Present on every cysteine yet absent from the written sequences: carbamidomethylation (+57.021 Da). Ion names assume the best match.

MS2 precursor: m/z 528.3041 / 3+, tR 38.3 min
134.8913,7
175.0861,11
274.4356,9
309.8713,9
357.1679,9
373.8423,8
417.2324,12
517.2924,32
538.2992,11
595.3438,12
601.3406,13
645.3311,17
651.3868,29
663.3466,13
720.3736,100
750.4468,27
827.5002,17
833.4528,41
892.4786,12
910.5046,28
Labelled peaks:
mz,ion
663.35,y7
720.37,y8 +G
833.45,y9 +L
417.23,y9++
651.39,b8
750.45,b9 +V
645.33,y7-H2O
Putative peptide: IAAPVAAGVLGGSMLGAK, probability 60%

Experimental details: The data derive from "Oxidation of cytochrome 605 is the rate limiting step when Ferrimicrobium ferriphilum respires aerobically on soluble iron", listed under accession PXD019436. The sample material stems from Ferrimicrobium acidiphilum DSM 19497. Recorded for this sample: strain: DSM 19497; material: cells. The protease used was trypsin. How were the spectra acquired? On Orbitrap Fusion, using HCD.